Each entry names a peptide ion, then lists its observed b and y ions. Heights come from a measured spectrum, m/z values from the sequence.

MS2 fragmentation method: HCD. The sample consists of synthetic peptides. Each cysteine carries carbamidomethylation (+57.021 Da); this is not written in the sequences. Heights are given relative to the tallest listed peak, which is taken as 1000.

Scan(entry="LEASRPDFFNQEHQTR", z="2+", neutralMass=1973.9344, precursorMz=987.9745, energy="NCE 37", mz_values=[175.119,243.134,404.225,541.284,557.304,709.826,769.384,866.911,1059.497,1206.565,1418.645,1434.665], intensity_values=[411,554,220,640,423,180,1000,421,234,900,854,380], ion=["y1","b2","y3","y4","b5","y11²⁺","b7","y14²⁺","y8","y9","y11","b12"])

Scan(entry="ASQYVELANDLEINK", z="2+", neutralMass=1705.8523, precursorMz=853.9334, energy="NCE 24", mz_values=[147.113,159.076,261.156,287.135,374.240,450.198,503.282,549.267,616.366,678.309,710.870,731.393,774.899,791.393,845.436,862.430,916.473,976.473,1029.557,1091.500,1158.600,1204.584,1257.668,1333.627,1420.732,1446.711], intensity_values=[76,39,236,242,184,269,145,204,90,124,30,82,114,143,485,78,620,21,449,30,1000,56,518,55,392,45], ion=["y1","b2","y2","b3","y3","b4","y4","b5","y5","b6","y12²⁺","y6","y13²⁺","b7","y7","b8","y8","b9","y9","b10","y10","b11","y11","b12","y12","b13"])

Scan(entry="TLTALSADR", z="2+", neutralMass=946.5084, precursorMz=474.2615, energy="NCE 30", mz_values=[175.119,215.139,281.153,290.146,316.187,361.183,367.196,387.224,448.215,500.308,561.299,632.336,733.384,846.468], intensity_values=[106,397,25,13,90,67,41,41,344,10,339,302,1000,15], ion=["y1","b2","y5²⁺","y2","b3","y3","y7²⁺","b4","y4","b5","y5","y6","y7","y8"])

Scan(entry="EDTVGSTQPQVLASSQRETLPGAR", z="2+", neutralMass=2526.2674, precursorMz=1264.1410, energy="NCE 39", mz_values=[175.119,245.077,346.124,400.230,445.193,502.214,513.314,614.362,743.405,855.468,970.021,1091.582,1142.106,1255.616], intensity_values=[861,312,542,1000,77,96,203,271,210,291,96,104,649,779], ion=["y1","b2","b3","y4","b4","b5","y5","y6","y7","y16²⁺","y18²⁺","y21²⁺","y22²⁺","b12"])

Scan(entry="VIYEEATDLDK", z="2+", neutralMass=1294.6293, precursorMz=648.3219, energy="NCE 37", mz_values=[147.113,213.160,262.140,296.153,375.224,376.223,490.251,505.266,591.298,634.308,662.336,791.378,920.421,921.420,1083.484,1196.568], intensity_values=[314,1000,723,7,748,160,635,25,624,8,664,643,477,160,783,56], ion=["y1","b2","y2","y5²⁺","y3","b3","y4","b4","y5","b5","y6","y7","y8","b8","y9","y10"])

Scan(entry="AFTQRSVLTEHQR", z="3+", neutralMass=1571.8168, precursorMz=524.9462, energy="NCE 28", mz_values=[175.119,219.113,220.622,285.143,303.178,320.160,335.667,346.180,392.209,395.714,440.236,441.743,485.259,502.780,563.310,567.301,569.279,604.320,627.339,635.831,670.327,677.863,691.352,699.860,751.397,783.411,790.421,882.479,903.505,969.511,1004.552,1133.595], intensity_values=[31,116,56,14,54,18,93,22,85,27,145,5,10,25,35,4,130,13,112,21,306,1000,44,19,134,128,154,8,56,6,14,24], ion=["y1","b2","y3²⁺","y4²⁺","y2","b3","y5²⁺","b6²⁺","y6²⁺","b7²⁺","y3","y7²⁺","y8²⁺","b9²⁺","y9²⁺","b10²⁺","y4","b5","y10²⁺","b11²⁺","y5","y11²⁺","b6","b12²⁺","y12²⁺","y6","b7","y7","b8","y8","b9","b10"])

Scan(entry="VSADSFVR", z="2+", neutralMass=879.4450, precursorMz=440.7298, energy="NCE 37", mz_values=[175.119,187.108,274.187,373.172,421.256,508.288,607.272,623.315,694.352,781.384], intensity_values=[410,171,74,9,72,1000,20,368,477,888], ion=["y1","b2","y2","b4","y3","y4","b6","y5","y6","y7"])

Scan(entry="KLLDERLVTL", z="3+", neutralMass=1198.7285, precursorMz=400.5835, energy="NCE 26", mz_values=[132.102,233.150,242.186,378.224,434.766,470.297,484.300,534.824,599.340,967.594], intensity_values=[1000,279,119,182,375,748,859,653,78,52], ion=["y1","y2","b2","b6²⁺","b7²⁺","b4","b8²⁺","b9²⁺","b5","b8"])

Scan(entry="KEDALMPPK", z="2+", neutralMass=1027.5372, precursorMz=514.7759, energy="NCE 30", mz_values=[147.113,244.166,258.145,341.218,373.172,472.259,557.293,585.343,656.380,688.333,771.407,785.386,900.450], intensity_values=[98,314,52,1000,22,66,91,12,61,466,195,53,222], ion=["y1","y2","b2","y3","b3","y4","b5","y5","y6","b6","y7","b7","y8"])

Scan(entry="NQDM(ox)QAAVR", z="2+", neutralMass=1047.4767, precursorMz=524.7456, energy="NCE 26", mz_values=[175.119,243.109,274.187,345.224,358.136,416.262,467.724,544.320,691.356,806.383], intensity_values=[357,489,166,255,63,146,268,172,268,1000], ion=["y1","b2","y2","y3","b3","y4","y8²⁺","y5","y6","y7"])